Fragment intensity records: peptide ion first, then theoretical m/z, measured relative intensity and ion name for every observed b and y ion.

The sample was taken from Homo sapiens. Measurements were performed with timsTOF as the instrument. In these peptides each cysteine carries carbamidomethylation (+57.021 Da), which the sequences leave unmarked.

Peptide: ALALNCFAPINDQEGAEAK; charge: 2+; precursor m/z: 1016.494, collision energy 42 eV
256.166 [82] [b3+]
347.193 [62] [y3+]
369.250 [51] [b4+]
475.251 [61] [y5+]
483.293 [69] [b5+]
604.294 [100] [y6+]
643.323 [95] [b6+]
732.352 [56] [y7+]
790.392 [50] [b7+]
847.379 [32] [y8+]
861.429 [98] [b8+]
961.422 [64] [y9+]
1071.566 [24] [b10+]
1074.506 [50] [y10+]
1171.559 [57] [y11+]
1185.609 [35] [b11+]
1242.596 [37] [y12+]
1389.664 [35] [y13+]
1549.695 [34] [y14+]

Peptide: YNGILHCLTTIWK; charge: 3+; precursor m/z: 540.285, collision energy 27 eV
333.192 [45] [y2+]
486.242 [38] [b8++]
529.776 [48] [y8++]
547.324 [43] [y4+]
586.318 [100] [y9++]
648.372 [55] [y5+]
671.371 [81] [y11++]
698.362 [30] [b6+]
728.392 [57] [y12++]
858.393 [29] [b7+]
921.486 [30] [y7+]
1058.545 [35] [y8+]

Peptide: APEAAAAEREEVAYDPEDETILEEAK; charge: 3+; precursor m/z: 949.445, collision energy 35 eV
218.150 [87] [y2+]
440.214 [76] [b5+]
476.235 [78] [y4+]
511.251 [44] [b6+]
589.319 [68] [y5+]
612.796 [53] [b12++]
637.312 [71] [y11++]
648.315 [59] [b13++]
694.825 [71] [y12++]
702.403 [48] [y6+]
729.847 [34] [b14++]
787.360 [52] [b15++]
811.875 [67] [y14++]
861.409 [100] [y15++]
900.408 [40] [b17++]
932.494 [29] [y8+]
957.921 [75] [b18++]
1072.966 [67] [b20++]
1133.024 [30] [y19++]
1176.563 [28] [y10+]
1204.061 [65] [y21++]
1224.585 [38] [b12+]
1273.616 [32] [y11+]
1295.623 [24] [b13+]
1315.093 [49] [b24++]
1388.643 [33] [y12+]
1458.686 [23] [b14+]
1551.706 [19] [y13+]
1573.713 [26] [b15+]

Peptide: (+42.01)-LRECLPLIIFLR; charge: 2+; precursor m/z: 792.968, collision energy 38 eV
288.203 [61] [y2+]
312.203 [100] [b2+]
435.271 [33] [y3+]
548.355 [36] [y4+]
601.276 [38] [b4+]
661.440 [46] [y5+]
714.360 [42] [b5+]
871.576 [34] [y7+]
924.497 [23] [b7+]
1037.581 [24] [b8+]
1144.691 [22] [y9+]
1150.665 [18] [b9+]
1273.734 [29] [y10+]
1410.818 [51] [b11+]

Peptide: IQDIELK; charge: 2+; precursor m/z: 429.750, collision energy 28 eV
242.150 [50] [b2+]
260.197 [71] [y2+]
357.177 [87] [b3+]
389.239 [57] [y3+]
470.261 [73] [b4+]
502.324 [100] [y4+]
599.304 [27] [b5+]
617.350 [84] [y5+]
745.409 [80] [y6+]

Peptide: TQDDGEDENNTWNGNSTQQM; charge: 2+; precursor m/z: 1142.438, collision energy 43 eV
278.117 [100] [y2+]
507.223 [41] [y4+]
761.258 [61] [b7+]
879.362 [47] [y8+]
1004.344 [20] [b9+]
1405.514 [23] [b12+]